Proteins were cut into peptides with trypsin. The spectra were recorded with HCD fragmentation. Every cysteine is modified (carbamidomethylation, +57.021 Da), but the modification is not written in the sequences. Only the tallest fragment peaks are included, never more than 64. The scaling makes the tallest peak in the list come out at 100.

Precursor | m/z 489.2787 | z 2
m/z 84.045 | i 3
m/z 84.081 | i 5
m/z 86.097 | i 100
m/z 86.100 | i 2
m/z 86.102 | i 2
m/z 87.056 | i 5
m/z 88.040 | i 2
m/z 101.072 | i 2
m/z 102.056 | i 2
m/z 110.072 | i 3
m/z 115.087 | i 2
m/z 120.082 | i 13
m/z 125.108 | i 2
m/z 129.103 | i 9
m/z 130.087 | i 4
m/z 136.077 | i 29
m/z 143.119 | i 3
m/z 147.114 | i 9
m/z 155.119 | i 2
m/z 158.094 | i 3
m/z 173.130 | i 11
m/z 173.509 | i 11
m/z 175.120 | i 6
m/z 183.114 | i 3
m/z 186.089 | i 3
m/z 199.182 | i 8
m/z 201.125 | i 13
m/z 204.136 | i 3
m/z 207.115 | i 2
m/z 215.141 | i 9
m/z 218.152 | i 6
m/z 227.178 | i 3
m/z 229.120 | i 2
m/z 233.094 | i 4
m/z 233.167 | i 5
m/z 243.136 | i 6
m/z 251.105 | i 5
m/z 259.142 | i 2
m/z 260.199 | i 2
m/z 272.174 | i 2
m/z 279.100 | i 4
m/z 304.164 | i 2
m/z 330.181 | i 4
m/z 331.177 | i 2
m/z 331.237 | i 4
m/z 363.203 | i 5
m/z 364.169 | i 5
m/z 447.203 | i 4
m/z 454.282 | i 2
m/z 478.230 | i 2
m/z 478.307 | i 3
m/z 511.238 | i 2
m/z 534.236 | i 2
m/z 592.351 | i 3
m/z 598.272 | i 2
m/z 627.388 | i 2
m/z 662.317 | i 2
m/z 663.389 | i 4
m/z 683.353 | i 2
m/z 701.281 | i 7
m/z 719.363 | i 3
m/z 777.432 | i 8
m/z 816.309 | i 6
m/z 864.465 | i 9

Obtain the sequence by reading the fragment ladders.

The precursor ion at m/z 489.2787 carries charge 2+, so its neutral mass is 976.543 Da.

Reading the y ions from the C-terminus, with water plus a proton (19.018) as the start:
y1 147.114: +128.096 = K
y2 218.152: +71.038 = A
y3 331.237: +113.085 = L/I
y4 478.307: +147.070 = F
y5 592.351: +114.044 = N
y6 663.389: +71.038 = A
y7 777.432: +114.043 = N
y8 864.465: +87.033 = S
The whole peptide (MH+) lies 113.09 above the last y ion, matching L/I

Answer: the peptide is LSNANFIAK, with calculated mass 976.534 Da. Note that the steps do not separate L from I.

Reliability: near certain, 99%
Assignments:
ion	m/z
y1	147.114
y2	218.152
y3	331.237
y4	478.307
y5	592.351
y6	663.389
y7	777.432
y8	864.465
b2	201.125
y1-H2O	129.103
y1-NH3	130.087
b2-H2O	183.114
a2	173.130
int NA-CO	158.094
int NA	186.089
int NANF	447.203
Imm-K-NH3	84.081
Imm-L/I	86.097
Imm-N	87.056
Imm-F	120.082